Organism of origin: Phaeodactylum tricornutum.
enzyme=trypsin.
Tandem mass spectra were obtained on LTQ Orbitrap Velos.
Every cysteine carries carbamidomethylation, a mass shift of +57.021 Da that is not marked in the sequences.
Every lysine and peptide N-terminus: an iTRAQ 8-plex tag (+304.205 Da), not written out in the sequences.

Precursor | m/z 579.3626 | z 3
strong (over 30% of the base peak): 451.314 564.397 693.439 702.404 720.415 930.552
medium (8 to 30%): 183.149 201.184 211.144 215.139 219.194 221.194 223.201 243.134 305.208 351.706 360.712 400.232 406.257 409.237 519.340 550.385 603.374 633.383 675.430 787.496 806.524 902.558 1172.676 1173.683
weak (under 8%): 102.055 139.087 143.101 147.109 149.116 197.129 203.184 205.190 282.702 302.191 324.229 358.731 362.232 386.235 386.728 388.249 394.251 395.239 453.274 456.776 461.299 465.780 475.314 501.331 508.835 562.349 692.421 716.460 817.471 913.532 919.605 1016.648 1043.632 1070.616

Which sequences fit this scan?
  TLNSPLLEIK 99%

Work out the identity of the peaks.
m/z 102.055: imm E
m/z 183.149: internal-PL-28
m/z 211.144: internal-PL
m/z 215.139: internal-LE-28
m/z 243.134: internal-LE
m/z 282.702: y2^2+
m/z 305.208: intact tag
m/z 406.257: b1
m/z 451.314: y1
m/z 501.331: b2-18
m/z 508.835: y6^2+
m/z 519.340: b2
m/z 564.397: y2
m/z 633.383: b3
m/z 675.430: y3-18
m/z 692.421: a4
m/z 693.439: y3
m/z 702.404: b4-18
m/z 720.415: b4
m/z 806.524: y4
m/z 817.471: b5
m/z 902.558: a6
m/z 919.605: y5
m/z 930.552: b6
m/z 1016.648: y6
m/z 1043.632: b7
m/z 1172.676: b8
m/z 1173.683: b8 isotope

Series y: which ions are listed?
y1, y2, y3, y4, y5 and y6.

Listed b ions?
b1, b2, b3, b4, b5, b6, b7 and b8.

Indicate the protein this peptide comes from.
Iron-sulfur cluster formation ABC transporter ATP-binding subunit (sufC, A0A6B9XU34), residues 2 to 11.